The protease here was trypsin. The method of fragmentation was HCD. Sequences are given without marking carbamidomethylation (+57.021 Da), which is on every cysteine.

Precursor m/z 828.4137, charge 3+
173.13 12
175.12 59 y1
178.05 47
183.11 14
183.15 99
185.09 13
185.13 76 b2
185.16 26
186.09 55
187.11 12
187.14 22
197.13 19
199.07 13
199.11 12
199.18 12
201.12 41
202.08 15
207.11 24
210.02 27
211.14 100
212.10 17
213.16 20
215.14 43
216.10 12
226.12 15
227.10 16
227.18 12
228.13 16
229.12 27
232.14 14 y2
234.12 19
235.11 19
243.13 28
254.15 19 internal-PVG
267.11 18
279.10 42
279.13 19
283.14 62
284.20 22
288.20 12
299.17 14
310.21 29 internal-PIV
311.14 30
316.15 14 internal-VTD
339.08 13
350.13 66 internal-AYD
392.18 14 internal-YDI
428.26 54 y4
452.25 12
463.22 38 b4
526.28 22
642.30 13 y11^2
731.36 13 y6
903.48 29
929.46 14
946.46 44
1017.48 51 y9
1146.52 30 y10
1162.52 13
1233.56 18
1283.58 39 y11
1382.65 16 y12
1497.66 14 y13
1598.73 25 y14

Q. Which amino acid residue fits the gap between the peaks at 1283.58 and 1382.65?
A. The gap equals 99.07 and corresponds to valine (V), which has a residue mass of 99.07.

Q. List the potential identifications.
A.
1) IAYDIPIVTDVHEASQCE(me)PVGR, probability 90%

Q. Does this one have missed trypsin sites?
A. No, none.